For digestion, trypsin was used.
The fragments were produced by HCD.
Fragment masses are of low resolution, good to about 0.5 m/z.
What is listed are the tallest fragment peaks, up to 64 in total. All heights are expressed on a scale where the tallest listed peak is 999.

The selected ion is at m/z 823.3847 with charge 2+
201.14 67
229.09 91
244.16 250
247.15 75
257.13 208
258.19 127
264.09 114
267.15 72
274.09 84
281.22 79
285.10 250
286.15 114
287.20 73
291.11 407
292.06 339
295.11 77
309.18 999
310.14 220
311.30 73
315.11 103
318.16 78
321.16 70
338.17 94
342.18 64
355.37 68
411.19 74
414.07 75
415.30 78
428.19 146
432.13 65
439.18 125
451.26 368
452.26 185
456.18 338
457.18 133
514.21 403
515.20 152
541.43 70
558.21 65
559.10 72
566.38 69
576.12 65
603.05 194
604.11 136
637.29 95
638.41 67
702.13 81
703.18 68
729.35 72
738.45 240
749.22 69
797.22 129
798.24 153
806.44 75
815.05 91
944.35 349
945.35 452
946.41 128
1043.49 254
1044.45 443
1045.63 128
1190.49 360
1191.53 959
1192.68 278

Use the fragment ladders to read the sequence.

Precursor m/z 823.3847 at 2+ works out to 1644.755 Da neutral mass.

y ladder, starting at 19.018 for water plus a proton, read from the C-terminus:
y2 338.17: +319.15 = tentatively R + Y, order unknown
y3 451.26: +113.09 = L/I
y4 566.38: +115.12 = D
y5 637.29: +70.91 = A
y6 797.22: +159.93 = C(+57.02)
y7 944.35: +147.13 = F
y8 1043.49: +99.14 = V
y9 1190.49: +147.00 = F
From the last y ion up to MH+: 455.27 = an unresolved gap

In the b series, reading runs from the N-terminus and begins at a proton (1.007):
b? 309.18: +308.17 = an unresolved gap
b? 456.18: +147.00 = F
b? 603.05: +146.87 = F
b? 702.13: +99.08 = V

What the steps support is [gap 308.17]FFVFC[Carbamidomethyl]ADL[gap 319.15]; they leave the rest open. L stands for leucine or isoleucine, which have the same mass.

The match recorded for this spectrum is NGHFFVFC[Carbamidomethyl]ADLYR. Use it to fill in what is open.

308.17 = NGH (calculated 308.123)
319.15 = YR (calculated 319.164)
Peptide mass: 1644.751 Da (calculated).

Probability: 99%
Ion assignments: 281.22 (a3) | 291.11 (b3-H2O) | 309.18 (b3) | 321.16 (y2-NH3) | 338.17 (y2) | 428.19 (a4) | 439.18 (b4-NH3) | 451.26 (y3) | 456.18 (b4) | 457.18 (b4 13C) | 566.38 (y4) | 603.05 (b5) | 637.29 (y5) | 702.13 (b6) | 797.22 (y6) | 944.35 (y7) | 1043.49 (y8) | 1190.49 (y9)